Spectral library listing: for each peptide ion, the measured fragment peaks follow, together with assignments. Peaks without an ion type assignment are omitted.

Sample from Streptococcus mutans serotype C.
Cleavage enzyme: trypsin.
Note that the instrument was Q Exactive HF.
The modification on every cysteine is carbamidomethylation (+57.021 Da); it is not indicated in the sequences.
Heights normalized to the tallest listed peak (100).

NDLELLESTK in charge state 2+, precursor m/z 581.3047
84.045 19 imm. E-H2O
84.081 17 imm. K-NH3
86.097 100 imm. L/I
87.056 17 a(1)
88.040 15 imm. D
102.056 6 imm. E
129.102 21 y(1)-H2O
130.086 7 y(1)-NH3
147.112 19 y(1)
202.083 31 a(2)
212.066 4 b(2)-H2O
215.140 5 internal LE-CO
230.077 55 b(2)
243.134 21 internal LE
248.161 6 y(2)
326.134 6 b(3)-NH3
335.191 36 y(3)
343.161 28 b(3)
356.218 7 internal LEL
446.223 8 y(4)-H2O
464.236 29 y(4)
472.205 6 b(4)
577.320 38 y(5)
690.402 49 y(6)
801.434 15 y(7)-H2O
819.445 47 y(7)
932.523 21 y(8)
Assignment confidence: secure, 99%